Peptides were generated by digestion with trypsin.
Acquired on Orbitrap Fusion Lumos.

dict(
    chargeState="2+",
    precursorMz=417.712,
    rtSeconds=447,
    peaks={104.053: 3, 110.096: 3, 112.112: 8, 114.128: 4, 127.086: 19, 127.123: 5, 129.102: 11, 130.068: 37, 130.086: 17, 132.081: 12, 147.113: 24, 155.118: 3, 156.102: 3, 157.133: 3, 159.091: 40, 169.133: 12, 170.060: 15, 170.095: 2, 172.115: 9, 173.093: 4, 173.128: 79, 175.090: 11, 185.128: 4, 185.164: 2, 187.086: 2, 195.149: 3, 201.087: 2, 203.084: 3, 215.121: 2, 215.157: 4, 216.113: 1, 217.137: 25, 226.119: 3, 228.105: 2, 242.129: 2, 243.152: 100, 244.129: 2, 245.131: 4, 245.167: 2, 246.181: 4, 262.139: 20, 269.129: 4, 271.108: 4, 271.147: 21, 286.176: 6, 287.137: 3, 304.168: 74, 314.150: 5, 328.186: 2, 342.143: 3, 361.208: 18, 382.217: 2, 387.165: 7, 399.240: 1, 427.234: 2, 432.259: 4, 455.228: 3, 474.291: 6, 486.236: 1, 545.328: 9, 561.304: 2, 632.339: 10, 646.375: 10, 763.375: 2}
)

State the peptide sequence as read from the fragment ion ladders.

The precursor has m/z 417.712 and charge 2+, which gives a neutral mass of 833.409 Da.

The y series goes from the C-terminus, and its starting value is water plus a proton (19.018):
y1 147.113: +128.095 = K
y2 246.181: +99.068 = V
y3 432.259: +186.078 = W
y4 561.304: +129.045 = E
y5 632.339: +71.035 = A
y6 763.375: +131.036 = M
From the final y ion to the whole peptide (MH+): 71.04 = A

For the matched peptide, AMAEWVK, the calculated mass is 833.411 Da.

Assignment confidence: 0.99
Fragment assignments:
- 104.053: immonium M
- 129.102: y1-H2O
- 130.086: y1-NH3
- 147.113: y1
- 159.091: immonium W
- 175.090: a2
- 203.084: b2
- 246.181: y2
- 432.259: y3
- 561.304: y4
- 632.339: y5
- 763.375: y6